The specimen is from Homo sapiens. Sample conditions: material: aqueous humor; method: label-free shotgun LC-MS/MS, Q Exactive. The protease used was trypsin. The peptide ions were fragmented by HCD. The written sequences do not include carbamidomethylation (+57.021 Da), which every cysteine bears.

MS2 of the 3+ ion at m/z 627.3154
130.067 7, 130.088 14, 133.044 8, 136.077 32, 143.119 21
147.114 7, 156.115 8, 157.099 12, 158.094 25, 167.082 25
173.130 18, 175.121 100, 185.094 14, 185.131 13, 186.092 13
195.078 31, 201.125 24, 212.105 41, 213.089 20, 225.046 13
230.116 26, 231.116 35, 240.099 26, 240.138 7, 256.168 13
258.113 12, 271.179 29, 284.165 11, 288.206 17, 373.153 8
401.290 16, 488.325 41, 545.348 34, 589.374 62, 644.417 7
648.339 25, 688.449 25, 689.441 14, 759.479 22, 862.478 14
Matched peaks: 175.121 (y1 +R) | 288.206 (y2 +L) | 401.290 (y3 +I) | 488.325 (y4 +S) | 589.374 (y5 +T) | 688.449 (y6 +V) | 759.479 (y7 +A) | 158.094 (y1-NH3) | 271.179 (y2-NH3)
Plausible peptides:
1) (+43.01)-Q(+0.98)EPSQGTTTFAVTSILR, 35%
2) (+43.01)-QEPSQ(+0.98)GTTTFAVTSILR, 30%
3) (+43.01)-QEPSQGTTTFAVTSILR at M+1, 25%
From protein: Immunoglobulin heavy constant alpha 1 (IGHA1, P01876) | Position in protein: 283-299 | Species: Homo sapiens | Neutral mass: 1878.924 Da